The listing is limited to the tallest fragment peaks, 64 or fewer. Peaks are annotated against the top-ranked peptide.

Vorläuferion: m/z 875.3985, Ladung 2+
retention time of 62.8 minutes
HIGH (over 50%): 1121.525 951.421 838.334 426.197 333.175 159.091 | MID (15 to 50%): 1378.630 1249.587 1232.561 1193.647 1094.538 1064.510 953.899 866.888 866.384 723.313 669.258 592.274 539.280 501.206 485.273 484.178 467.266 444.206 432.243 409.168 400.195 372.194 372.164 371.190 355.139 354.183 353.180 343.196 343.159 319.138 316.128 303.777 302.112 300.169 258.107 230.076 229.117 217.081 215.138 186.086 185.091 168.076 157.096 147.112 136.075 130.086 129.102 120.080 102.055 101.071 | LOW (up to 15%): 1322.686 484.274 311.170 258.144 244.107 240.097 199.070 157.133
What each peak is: [(147.112, "y1"), (333.175, "y3"), (432.243, "y4"), (592.274, "y5"), (723.313, "y6"), (838.334, "y7"), (951.421, "y8"), (1064.510, "y9"), (1121.525, "y10"), (1249.587, "y11"), (1378.630, "y12"), (186.086, "b2"), (372.164, "b3"), (501.206, "b4"), (129.102, "y1-H2O"), (130.086, "y1-NH3"), (258.144, "y2-H2O"), (1232.561, "y11-NH3"), (168.076, "b2-H2O"), (355.139, "b3-NH3"), (484.178, "b4-NH3"), (669.258, "b6-NH3"), (101.071, "a1"), (866.384, "precursor-H2O++"), (866.888, "precursor-NH3++"), (157.096, "VG internal"), (229.117, "LD internal"), (240.097, "EQ-H2O internal"), (244.107, "GW internal"), (258.107, "EQ internal"), (316.128, "WE internal"), (102.055, "imm(E)"), (159.091, "imm(W)")]
Possible peptides: {"QGWEQGLLDMC[+57.0215]VGEK": 0.99}
Modified residues: carbamidomethylation on C11 | Elemental formula: C74H116N20O25S2 | Theoretical neutral mass: 1748.7862 Da | Precursor error: -2.1 ppm | Share of listed intensity explained: 57% | Measured neutral mass: 1748.782 Da | Cleavage: one end was not made by the enzyme

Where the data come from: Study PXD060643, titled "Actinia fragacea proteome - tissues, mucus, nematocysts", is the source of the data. Organism of origin: Actinia fragacea. Sample conditions: extract: SDT buffer protein extract, trypsin digest. The enzyme used for digestion was trypsin. Which instrument and fragmentation? Q Exactive HF and HCD.